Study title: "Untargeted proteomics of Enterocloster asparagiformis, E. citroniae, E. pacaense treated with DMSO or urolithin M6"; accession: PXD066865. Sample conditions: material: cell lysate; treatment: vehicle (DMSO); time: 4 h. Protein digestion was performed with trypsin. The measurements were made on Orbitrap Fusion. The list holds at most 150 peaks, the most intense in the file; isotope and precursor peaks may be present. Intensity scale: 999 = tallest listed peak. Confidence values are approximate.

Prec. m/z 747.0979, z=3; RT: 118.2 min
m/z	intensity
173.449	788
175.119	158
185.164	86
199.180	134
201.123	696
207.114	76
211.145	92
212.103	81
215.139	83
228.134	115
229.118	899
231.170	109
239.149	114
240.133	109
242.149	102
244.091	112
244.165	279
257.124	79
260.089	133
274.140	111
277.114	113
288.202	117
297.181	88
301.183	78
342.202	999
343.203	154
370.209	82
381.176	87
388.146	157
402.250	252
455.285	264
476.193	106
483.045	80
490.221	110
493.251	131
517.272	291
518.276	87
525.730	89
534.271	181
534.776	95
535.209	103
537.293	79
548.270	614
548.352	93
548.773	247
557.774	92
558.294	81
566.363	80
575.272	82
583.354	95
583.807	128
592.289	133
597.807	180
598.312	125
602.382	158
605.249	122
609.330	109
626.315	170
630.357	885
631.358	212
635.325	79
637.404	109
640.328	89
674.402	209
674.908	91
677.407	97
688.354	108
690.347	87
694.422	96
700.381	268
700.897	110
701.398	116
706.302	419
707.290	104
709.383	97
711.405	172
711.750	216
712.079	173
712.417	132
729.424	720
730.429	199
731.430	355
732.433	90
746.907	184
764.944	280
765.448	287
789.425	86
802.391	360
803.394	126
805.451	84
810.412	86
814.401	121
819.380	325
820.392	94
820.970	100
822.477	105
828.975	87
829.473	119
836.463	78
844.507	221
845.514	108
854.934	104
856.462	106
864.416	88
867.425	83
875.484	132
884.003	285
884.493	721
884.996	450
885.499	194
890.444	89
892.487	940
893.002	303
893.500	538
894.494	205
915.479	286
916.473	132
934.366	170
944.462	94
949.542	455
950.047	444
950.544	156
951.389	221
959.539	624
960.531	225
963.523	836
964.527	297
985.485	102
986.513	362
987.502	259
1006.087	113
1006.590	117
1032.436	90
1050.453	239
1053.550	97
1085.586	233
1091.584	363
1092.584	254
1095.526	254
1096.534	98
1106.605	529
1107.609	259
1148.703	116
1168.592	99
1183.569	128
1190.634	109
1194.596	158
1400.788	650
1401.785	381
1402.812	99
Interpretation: DLLIQQKPLVQAYVIDQVR, 0.99
Formula: C102H171N27O29
Calculated mass: 2238.2736 Da
Error: -0.8 ppm
Intensity explained: 49%
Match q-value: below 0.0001
Taxon: Enterocloster citroniae
Precursor neutral mass: 2238.272 Da
Ion assignments: 175.12 y(1); 402.25 y(3); 517.27 y(4); 630.36 y(5); 729.42 y(6); 892.49 y(7); 963.52 y(8); 1091.58 y(9); 1400.79 y(12); 700.90 y(12)++; 764.94 y(13)++; 828.98 y(14)++; 893.00 y(15)++; 949.54 y(16)++; 1006.09 y(17)++; 229.12 b(2); 342.20 b(3); 455.29 b(4); 711.41 b(6); 1148.70 b(10); 674.40 b(12)++; 537.29 y(9)-H2O++; 884.00 y(15)-H2O++; 884.49 y(15)-NH3++; 822.48 b(7)-NH3; 201.12 a(2); 211.15 internal-PL; 228.13 internal-VQ; 242.15 internal-IQ; 244.09 internal-DQ; 257.12 internal-QQ; 370.21 internal-IQQ; 343.20 b(3) 13C; 518.28 y(4) 13C; 631.36 y(5) 13C; 674.91 b(12)++ 13C; 701.40 y(12)++ 13C; 730.43 y(6) 13C; 765.45 y(13)++ 13C; 829.47 y(14)++ 13C; 885.00 y(15)-NH3++ 13C; 885.50 y(15)-NH3++ 13C2; 893.50 y(15)++ 13C; 950.05 y(16)++ 13C; 950.54 y(16)++ 13C2; 964.53 y(8) 13C; 1006.59 y(17)++ 13C; 1092.58 y(9) 13C; 1401.79 y(12) 13C